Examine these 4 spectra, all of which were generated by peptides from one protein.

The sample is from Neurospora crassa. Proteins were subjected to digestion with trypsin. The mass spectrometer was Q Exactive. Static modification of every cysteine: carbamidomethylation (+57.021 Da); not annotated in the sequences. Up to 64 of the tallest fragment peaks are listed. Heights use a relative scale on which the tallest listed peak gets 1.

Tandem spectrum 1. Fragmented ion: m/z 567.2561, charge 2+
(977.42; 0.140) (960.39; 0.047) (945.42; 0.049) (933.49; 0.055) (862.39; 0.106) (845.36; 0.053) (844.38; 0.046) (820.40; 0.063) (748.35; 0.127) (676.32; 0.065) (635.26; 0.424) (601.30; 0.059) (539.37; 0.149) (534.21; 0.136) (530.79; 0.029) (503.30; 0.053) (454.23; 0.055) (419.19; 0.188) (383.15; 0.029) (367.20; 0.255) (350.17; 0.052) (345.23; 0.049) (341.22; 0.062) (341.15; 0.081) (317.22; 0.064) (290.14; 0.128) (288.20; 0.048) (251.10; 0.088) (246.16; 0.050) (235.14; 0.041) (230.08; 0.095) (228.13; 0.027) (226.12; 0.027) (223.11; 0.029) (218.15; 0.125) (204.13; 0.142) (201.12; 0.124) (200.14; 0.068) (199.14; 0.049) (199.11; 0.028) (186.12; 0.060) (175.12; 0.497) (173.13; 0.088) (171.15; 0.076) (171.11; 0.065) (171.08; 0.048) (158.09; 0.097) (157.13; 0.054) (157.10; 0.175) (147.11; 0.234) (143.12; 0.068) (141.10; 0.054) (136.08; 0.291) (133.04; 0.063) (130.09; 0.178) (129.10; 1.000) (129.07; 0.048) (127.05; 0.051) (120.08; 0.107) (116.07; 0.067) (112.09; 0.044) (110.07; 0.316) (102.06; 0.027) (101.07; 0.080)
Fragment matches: 175.12 -> y(1), 290.14 -> y(2), 419.19 -> y(3), 534.21 -> y(4), 635.26 -> y(5), 748.35 -> y(6), 862.39 -> y(7), 977.42 -> y(8), 157.10 -> b(2), 844.38 -> b(8), 158.09 -> y(1)-NH3, 845.36 -> y(7)-NH3, 960.39 -> y(8)-NH3, 129.10 -> a(2), 200.14 -> NL-CO internal, 228.13 -> NL internal, 230.08 -> DN internal, 102.06 -> immonium E, 112.09 -> immonium R-NH3
First choice: GVDNLTDEDR
Conf.: 99%

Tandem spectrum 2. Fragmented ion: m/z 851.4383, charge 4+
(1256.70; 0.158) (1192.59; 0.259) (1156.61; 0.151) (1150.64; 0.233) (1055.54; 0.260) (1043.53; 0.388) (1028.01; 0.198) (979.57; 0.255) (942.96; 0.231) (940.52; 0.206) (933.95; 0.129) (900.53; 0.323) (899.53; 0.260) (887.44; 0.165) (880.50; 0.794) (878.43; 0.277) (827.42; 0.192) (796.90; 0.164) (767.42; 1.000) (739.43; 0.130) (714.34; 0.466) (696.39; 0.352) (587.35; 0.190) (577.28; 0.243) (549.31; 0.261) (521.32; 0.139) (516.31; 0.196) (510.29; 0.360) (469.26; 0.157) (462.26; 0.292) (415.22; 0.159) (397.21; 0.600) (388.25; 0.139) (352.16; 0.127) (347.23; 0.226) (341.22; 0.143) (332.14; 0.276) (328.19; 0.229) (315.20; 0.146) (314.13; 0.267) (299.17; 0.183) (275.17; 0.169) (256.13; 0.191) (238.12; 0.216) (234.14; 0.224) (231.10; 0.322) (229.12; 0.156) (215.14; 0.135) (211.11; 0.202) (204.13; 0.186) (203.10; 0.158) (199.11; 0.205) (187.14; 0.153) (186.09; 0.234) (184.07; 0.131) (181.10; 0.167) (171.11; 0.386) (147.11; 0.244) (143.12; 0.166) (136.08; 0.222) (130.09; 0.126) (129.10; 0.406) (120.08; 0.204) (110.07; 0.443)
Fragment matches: 147.11 -> y(1), 234.14 -> y(2), 347.23 -> y(3), 462.26 -> y(4), 577.28 -> y(5), 714.34 -> y(6), 827.42 -> y(7), 940.52 -> y(8), 1055.54 -> y(9), 1192.59 -> y(10), 796.90 -> y(14)^2, 878.43 -> y(15)^2, 942.96 -> y(16)^2, 1028.01 -> y(18)^2, 186.09 -> b(2), 299.17 -> b(3), 549.31 -> b(5), 696.39 -> b(6), 767.42 -> b(7), 880.50 -> b(8), 979.57 -> b(9), 1150.64 -> b(12), 129.10 -> y(1)-H2O, 130.09 -> y(1)-NH3, 933.95 -> y(16)-H2O^2, 510.29 -> b(10)-NH3^2, 521.32 -> a(5), 739.43 -> a(7), 143.12 -> GI-CO internal, 171.11 -> GI internal, 181.10 -> PT-H2O internal, 199.11 -> PT internal, 229.12 -> DL internal, 238.12 -> GPT-H2O internal, 256.13 -> GPT internal, 341.22 -> NLL internal, 469.26 -> LHFA internal, 110.07 -> immonium H, 120.08 -> immonium F, 136.08 -> immonium Y
First choice: ANLLHFAIVGGGPTGIEYASELHDLIHDDLSK
Conf.: 99%

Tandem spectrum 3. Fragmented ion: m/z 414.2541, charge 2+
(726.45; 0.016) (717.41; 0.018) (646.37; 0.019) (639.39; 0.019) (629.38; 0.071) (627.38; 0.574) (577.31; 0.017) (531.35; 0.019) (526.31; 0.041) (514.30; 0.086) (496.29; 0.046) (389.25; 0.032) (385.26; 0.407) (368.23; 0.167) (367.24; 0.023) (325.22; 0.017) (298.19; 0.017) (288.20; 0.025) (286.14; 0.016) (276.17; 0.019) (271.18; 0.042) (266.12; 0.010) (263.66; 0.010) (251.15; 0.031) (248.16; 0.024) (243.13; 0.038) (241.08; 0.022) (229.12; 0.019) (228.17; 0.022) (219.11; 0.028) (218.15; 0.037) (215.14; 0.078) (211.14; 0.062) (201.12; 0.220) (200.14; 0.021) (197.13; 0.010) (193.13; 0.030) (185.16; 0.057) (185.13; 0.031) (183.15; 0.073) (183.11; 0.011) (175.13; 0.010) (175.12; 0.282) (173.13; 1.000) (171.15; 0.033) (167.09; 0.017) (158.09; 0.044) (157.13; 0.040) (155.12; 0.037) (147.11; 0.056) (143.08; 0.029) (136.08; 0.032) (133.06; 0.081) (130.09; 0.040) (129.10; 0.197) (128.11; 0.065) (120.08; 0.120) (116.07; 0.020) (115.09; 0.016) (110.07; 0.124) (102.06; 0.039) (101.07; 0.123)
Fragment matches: 175.12 -> y(1), 288.20 -> y(2), 385.26 -> y(3), 514.30 -> y(4), 627.38 -> y(5), 726.45 -> y(6), 201.12 -> b(2), 158.09 -> y(1)-NH3, 271.18 -> y(2)-NH3, 367.24 -> y(3)-H2O, 368.23 -> y(3)-NH3, 496.29 -> y(4)-H2O, 183.11 -> b(2)-H2O, 173.13 -> a(2), 183.15 -> PI-CO internal, 211.14 -> PI internal, 215.14 -> LE-CO internal, 243.13 -> LE internal, 102.06 -> immonium E
First choice: TVLEPIR
Conf.: 99%

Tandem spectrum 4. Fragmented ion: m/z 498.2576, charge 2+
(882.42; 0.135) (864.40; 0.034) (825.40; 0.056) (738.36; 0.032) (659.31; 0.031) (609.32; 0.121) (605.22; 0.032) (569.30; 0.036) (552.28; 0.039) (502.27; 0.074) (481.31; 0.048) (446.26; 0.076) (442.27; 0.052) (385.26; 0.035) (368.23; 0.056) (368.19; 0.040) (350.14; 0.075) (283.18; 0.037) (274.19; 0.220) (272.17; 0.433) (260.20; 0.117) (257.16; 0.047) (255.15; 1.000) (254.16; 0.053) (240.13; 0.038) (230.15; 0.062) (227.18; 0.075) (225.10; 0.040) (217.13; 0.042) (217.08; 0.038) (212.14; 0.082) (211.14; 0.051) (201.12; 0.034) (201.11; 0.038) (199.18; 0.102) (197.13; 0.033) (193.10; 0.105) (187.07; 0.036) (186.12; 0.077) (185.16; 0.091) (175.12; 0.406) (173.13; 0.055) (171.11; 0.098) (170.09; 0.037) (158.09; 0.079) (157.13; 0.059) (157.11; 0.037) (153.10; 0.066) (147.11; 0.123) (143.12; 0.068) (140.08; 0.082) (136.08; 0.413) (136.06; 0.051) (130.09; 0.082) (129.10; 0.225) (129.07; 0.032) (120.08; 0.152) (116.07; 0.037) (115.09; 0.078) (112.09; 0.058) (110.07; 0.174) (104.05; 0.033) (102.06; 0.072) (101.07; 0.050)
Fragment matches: 147.11 -> y(1), 260.20 -> y(2), 446.26 -> y(4), 609.32 -> y(5), 825.40 -> y(7), 882.42 -> y(8), 171.11 -> b(2), 129.10 -> y(1)-H2O, 130.09 -> y(1)-NH3, 864.40 -> y(8)-H2O, 153.10 -> b(2)-H2O, 240.13 -> b(3)-H2O, 143.12 -> a(2), 230.15 -> a(3), 350.14 -> EYG internal, 102.06 -> immonium E, 136.08 -> immonium Y
First choice: LGSEYGELK
Conf.: 99%

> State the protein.
Pyridine nucleotide-disulfide oxidoreductase (ndi-1, Q7RXQ5).

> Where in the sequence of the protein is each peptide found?
TVLEPIR (95-101), GVDNLTDEDR (213-222), ANLLHFAIVGGGPTGIEYASELHDLIHDDLSK (223-254), LGSEYGELK (313-321).

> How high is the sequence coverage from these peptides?
The protein has 538 residues and they cover 58 of them (11%).